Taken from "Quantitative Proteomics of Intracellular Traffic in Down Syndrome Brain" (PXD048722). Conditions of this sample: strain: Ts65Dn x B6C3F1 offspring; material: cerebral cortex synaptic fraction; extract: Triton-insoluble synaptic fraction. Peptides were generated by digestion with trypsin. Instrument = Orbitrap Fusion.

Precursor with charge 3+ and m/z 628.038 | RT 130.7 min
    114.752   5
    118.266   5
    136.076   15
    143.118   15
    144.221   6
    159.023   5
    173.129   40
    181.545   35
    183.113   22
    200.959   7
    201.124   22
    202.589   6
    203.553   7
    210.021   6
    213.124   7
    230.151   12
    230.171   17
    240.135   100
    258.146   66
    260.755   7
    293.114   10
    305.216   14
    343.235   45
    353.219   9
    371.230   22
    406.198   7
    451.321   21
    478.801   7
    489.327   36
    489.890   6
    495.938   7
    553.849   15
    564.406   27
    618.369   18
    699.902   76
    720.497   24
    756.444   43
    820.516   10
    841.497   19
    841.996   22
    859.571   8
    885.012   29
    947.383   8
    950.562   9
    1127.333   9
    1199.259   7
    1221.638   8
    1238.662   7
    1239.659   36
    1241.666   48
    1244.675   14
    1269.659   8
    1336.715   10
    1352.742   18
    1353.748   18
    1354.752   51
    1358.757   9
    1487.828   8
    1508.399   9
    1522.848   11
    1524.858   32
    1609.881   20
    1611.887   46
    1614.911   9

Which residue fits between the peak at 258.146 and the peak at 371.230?
It works out to 113.084, which fits leucine or isoleucine (L/I) (residue mass 113.084).

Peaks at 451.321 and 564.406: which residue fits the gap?
The peaks are 113.085 apart, matching leucine or isoleucine (L/I) with residue mass 113.084.

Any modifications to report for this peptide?
Modified: yes (a TMTpro tag on K14).

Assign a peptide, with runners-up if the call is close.
* ISGLIYEETRGVLK(tmtpro) - 99%

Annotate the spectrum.
- 136.08: Y immonium
- 173.13: a2
- 183.11: b2-H2O
- 201.12: b2
- 230.15: a3
- 240.14: b3-H2O
- 258.15: b3
- 293.11: int YE
- 305.22: cleaved tag
- 343.24: a4
- 353.22: b4-H2O
- 371.23: b4
- 406.20: int IYE
- 451.32: y1
- 489.33: y6(2+)
- 553.85: y7(2+)
- 564.41: y2
- 618.37: y8(2+)
- 699.90: y9(2+)
- 720.50: y4
- 756.44: y10(2+)
- 841.50: y12(2+)
- 842.00: y12(2+) isotope
- 859.57: y5-NH3
- 885.01: y13(2+)

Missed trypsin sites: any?
1 missed, following R10.

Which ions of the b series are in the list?
b2, b3 and b4.

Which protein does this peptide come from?
Histone H4 (H4c1, P62806), residues 47 to 60; the same sequence is also encoded elsewhere (other genes: 1).